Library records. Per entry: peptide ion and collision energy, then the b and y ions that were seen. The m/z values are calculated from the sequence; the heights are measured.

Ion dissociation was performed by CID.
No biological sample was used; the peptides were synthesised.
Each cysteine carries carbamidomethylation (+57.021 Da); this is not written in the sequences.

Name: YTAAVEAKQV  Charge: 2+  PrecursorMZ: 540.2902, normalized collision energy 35
(246.1448; 130) y2
(265.1183; 210) b2
(336.1554; 70) b3
(337.1976; 20) y6(2+)
(374.2398; 140) y3
(407.1925; 210) b4
(408.2347; 80) y8(2+)
(417.7214; 20) b8(2+)
(445.2769; 250) y4
(458.7585; 70) y9(2+)
(481.7507; 1000) b9(2+)
(506.2609; 380) b5
(574.3195; 540) y5
(635.3035; 160) b6
(673.3879; 450) y6
(706.3406; 230) b7
(744.4250; 240) y7
(815.4622; 510) y8
(834.4356; 650) b8
(916.5098; 30) y9
(962.4942; 380) b9

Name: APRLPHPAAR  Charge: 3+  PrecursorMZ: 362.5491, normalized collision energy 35
(169.0972; 20) b2
(175.1190; 30) y1
(207.6266; 600) y4(2+)
(246.1561; 60) y2
(268.1712; 50) b5(2+)
(317.1932; 180) y3
(325.1983; 10) b3
(336.7007; 710) b6(2+)
(385.2270; 20) b7(2+)
(414.2459; 1000) y4
(420.7456; 50) b8(2+)
(438.2823; 50) b4
(456.2641; 10) b9(2+)
(459.2750; 20) y8(2+)
(507.8014; 30) y9(2+)
(535.3351; 30) b5
(551.3049; 10) y5
(672.3940; 270) b6

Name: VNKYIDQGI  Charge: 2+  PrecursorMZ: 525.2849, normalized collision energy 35
(189.1234; 80) y2
(214.1186; 130) b2
(317.1819; 110) y3
(342.2136; 120) b3
(367.1976; 10) b6(2+)
(431.2269; 30) b7(2+)
(432.2089; 780) y4
(459.7376; 160) b8(2+)
(475.7507; 20) y8(2+)
(505.2769; 120) b4
(545.2930; 100) y5
(618.3610; 1000) b5
(708.3563; 340) y6
(733.3879; 230) b6
(836.4512; 380) y7
(861.4465; 200) b7
(918.4680; 100) b8
(950.4942; 110) y8

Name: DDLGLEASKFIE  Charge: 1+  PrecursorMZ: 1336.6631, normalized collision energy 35
(514.2507; 30) b5
(536.3079; 70) y4
(623.3399; 100) y5
(643.2933; 90) b6
(694.3770; 90) y6
(714.3304; 150) b7
(801.3625; 170) b8
(823.4196; 40) y7
(929.4575; 120) b9
(936.5037; 20) y8
(993.5251; 50) y9
(1076.5259; 850) b10
(1106.6093; 410) y10
(1189.6100; 1000) b11
(1221.6361; 240) y11